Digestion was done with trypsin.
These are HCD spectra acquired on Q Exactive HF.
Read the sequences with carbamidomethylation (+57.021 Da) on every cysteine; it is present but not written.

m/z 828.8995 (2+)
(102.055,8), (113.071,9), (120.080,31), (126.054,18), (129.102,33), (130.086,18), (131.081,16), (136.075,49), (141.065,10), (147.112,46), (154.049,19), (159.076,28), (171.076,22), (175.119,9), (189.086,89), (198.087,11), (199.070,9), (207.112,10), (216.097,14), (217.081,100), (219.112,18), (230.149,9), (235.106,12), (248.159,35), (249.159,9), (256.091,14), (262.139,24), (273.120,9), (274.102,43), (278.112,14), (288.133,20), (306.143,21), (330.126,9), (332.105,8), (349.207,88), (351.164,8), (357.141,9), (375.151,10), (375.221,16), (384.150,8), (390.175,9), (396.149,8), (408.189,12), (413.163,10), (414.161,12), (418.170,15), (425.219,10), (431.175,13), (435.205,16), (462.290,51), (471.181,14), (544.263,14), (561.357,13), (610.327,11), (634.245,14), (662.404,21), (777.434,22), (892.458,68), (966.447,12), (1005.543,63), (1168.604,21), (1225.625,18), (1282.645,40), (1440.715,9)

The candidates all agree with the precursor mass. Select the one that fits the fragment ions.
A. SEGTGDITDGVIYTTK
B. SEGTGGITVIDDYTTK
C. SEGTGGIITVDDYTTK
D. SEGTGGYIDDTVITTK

Selected: D, SEGTGGYIDDTVITTK. Per candidate, the matched b and y ions number 9 for A, 10 for B, 10 for C and 16 for D.

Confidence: 99%
Explained peaks:
imm E	102.055
y1-H2O	129.102
y1-NH3	130.086
internal GT-CO	131.081
imm Y	136.075
internal GT-H2O	141.065
y1	147.112
internal GT	159.076
a2	189.086
internal GTG-H2O	198.087
b2-H2O	199.070
internal GTG	216.097
b2	217.081
y2-H2O	230.149
y2	248.159
b3-H2O	256.091
internal GTGG	273.120
b3	274.102
internal GGY	278.112
internal DDT	332.105
y3	349.207
b4-H2O	357.141
b4	375.151
b5-H2O	414.161
internal DDTV	431.175
y4	462.290
b6-H2O	471.181
y5	561.357
b7-H2O	634.245
y6	662.404
y7	777.434
y8	892.458
y9	1005.543
y10	1168.604
y11	1225.625
y12	1282.645
y14	1440.715